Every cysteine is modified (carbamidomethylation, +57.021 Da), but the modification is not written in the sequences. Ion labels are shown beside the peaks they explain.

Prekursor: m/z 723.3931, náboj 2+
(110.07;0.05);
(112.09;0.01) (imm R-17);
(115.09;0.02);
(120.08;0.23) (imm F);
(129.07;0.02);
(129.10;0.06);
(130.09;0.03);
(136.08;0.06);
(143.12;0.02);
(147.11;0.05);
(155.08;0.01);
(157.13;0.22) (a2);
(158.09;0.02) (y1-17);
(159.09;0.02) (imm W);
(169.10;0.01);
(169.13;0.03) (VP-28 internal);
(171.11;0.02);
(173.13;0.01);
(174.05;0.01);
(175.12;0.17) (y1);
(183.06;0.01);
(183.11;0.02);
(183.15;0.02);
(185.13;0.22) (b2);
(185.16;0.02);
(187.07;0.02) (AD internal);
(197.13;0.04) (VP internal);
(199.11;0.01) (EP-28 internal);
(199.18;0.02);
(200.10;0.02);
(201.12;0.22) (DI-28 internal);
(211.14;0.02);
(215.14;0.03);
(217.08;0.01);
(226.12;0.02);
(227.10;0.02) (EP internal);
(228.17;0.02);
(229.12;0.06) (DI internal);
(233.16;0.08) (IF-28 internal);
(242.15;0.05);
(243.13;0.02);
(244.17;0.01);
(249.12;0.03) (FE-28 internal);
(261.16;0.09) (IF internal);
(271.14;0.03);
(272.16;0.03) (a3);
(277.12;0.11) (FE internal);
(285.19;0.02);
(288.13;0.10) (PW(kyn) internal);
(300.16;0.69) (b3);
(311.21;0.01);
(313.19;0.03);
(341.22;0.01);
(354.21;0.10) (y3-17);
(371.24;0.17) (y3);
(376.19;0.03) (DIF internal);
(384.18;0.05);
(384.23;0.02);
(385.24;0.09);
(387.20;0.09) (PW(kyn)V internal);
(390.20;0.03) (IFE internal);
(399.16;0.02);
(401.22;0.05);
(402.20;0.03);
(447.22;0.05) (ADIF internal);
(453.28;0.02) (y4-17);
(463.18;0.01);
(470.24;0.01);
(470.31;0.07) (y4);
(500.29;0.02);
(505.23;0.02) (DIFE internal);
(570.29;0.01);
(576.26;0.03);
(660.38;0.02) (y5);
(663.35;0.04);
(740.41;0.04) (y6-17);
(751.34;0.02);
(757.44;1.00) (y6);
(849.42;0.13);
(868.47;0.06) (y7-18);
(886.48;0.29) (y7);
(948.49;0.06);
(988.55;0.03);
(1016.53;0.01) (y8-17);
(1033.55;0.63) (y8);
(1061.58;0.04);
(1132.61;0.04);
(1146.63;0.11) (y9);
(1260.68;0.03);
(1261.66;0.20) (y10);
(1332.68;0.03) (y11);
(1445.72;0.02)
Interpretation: IADIFEPW(kyn)VPVR
ID confidence: 90%
Runners-up: nothing close
Formula: C69H104N16O18; Calculated mass: 1444.7715 Da; Share of listed intensity explained: 78%; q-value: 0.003; Protein match: NADH dehydrogenase [ubiquinone] 1 subunit C2 (LOC118265258, A0A2H1W081); Protein positions: 106-117; Taxon: Spodoptera frugiperda; Order not shown by the fragments: P10-V11

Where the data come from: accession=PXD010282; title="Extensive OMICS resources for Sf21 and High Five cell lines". Organisms in this study: Spodoptera frugiperda and Trichoplusia ni. Protein digestion was performed with trypsin. The peak lists were processed by MaxQuant, which moves fragments of known charge to their 1+ m/z.